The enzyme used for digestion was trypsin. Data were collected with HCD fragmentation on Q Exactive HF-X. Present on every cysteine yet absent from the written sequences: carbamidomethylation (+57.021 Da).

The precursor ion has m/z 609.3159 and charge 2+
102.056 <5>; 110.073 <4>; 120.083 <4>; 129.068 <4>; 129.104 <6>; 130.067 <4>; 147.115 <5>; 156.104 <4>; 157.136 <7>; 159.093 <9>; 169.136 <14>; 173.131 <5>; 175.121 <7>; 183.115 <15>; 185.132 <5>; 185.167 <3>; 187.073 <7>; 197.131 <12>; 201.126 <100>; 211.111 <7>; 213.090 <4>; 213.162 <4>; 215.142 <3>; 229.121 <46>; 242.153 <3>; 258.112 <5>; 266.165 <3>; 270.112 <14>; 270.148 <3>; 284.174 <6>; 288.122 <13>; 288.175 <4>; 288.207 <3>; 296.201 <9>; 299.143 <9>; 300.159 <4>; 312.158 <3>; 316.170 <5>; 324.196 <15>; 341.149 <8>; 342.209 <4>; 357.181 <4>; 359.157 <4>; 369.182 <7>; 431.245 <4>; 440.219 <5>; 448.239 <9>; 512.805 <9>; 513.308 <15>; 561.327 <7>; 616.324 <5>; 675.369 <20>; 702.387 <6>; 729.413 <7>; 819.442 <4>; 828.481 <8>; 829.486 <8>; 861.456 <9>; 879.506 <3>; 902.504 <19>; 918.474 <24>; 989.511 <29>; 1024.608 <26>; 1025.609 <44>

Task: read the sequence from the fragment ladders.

From precursor m/z 609.3159 and charge 2+, the neutral mass comes to 1216.617 Da.

From a start of water plus a proton (19.018), the y ions read from the C-terminal end:
y1 175.121: +156.103 = R
y2 288.207: +113.086 = L/I
y3 448.239: +160.032 = C(+57.02)
y4 561.327: +113.088 = L/I
y5 675.369: +114.042 = N
y6 861.456: +186.087 = W
y7 918.474: +57.018 = G
y8 989.511: +71.037 = A
Between the last y ion and the whole peptide (MH+): 228.11 = perhaps D + L/I, or E + V (order unknown)

b series, read from the N-terminus, beginning at a proton (1.007):
b2 229.121: +228.114 = perhaps D + L/I, or E + V (order unknown)
b3 300.159: +71.038 = A
b4 357.181: +57.022 = G

From these steps alone: (228.114 Da)AGWNLCLR. L stands for leucine or isoleucine, which have the same mass.

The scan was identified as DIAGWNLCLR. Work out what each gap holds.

228.114: DI, 228.111 by calculation
Whole peptide: calculated 1216.602 Da, measured 1216.617.

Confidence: very high, 99%
Peak assignments: y1 175.12, y2 288.21, y3 448.24, y4 561.33, y5 675.37, y6 861.46, y7 918.47, y8 989.51, b2 229.12, b3 300.16, b4 357.18, b2-H2O 211.11, a2 201.13, internal-AG 129.07, internal-IA-CO 157.14, internal-IA 185.13, internal-IAG 242.15, imm. W 159.09
Likely interfering peptide: EVLAGETVPVVLNAFHK (3+), giving y1 147.12, y2 284.17, b3 342.21, y3 431.25, y5 616.32, y6 729.41, y7 828.48, y9 1024.61